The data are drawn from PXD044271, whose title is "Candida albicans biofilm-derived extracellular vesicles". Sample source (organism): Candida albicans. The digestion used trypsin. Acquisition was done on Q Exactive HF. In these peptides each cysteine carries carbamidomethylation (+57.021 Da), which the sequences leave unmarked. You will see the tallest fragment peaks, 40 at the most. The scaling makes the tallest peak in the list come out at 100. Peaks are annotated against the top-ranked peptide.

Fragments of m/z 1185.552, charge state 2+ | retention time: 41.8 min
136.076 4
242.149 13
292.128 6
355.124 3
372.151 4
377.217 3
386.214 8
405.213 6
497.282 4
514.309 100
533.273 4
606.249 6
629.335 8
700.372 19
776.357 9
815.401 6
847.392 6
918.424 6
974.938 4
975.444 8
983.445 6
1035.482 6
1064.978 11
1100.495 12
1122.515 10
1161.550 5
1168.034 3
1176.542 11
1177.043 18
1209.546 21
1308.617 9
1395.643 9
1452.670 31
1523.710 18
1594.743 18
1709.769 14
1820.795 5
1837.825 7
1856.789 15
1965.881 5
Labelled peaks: 136.08 -> immonium Y | 242.15 -> b3 | 292.13 -> internal-YQ | 372.15 -> internal-QQD | 377.22 -> a4 | 405.21 -> b4 | 497.28 -> y4-NH3 | 514.31 -> y4 | 533.27 -> b5 | 629.34 -> y5 | 700.37 -> y6 | 776.36 -> b7 | 815.40 -> y7 | 847.39 -> b8 | 918.42 -> b9 | 974.94 -> y19-NH3++ | 975.44 -> b10 | 983.45 -> y19++ | 1035.48 -> y9 | 1064.98 -> y20++ | 1100.50 -> y21++ | 1122.52 -> y10 | 1161.55 -> b12 | 1176.54 -> precursor-H2O++ | 1177.04 -> precursor-NH3++ | 1209.55 -> y11 | 1308.62 -> y12 | 1395.64 -> y13 | 1452.67 -> y14 | 1523.71 -> y15 | 1594.74 -> y16 | 1709.77 -> y17 | 1820.80 -> y18-NH3 | 1837.83 -> y18 | 1856.79 -> b19 | 1965.88 -> y19
Putative peptide: GIAYQQDAAGSVSSGYDADPNRK - high, 99%
Mods: none | Molecular formula: C99H152N30O38 | Calculated mass: 2369.0884 Da | Share of listed intensity explained: 95% | Backbone bonds with an ion: 17 of 22 | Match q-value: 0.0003 | Organism: Candida albicans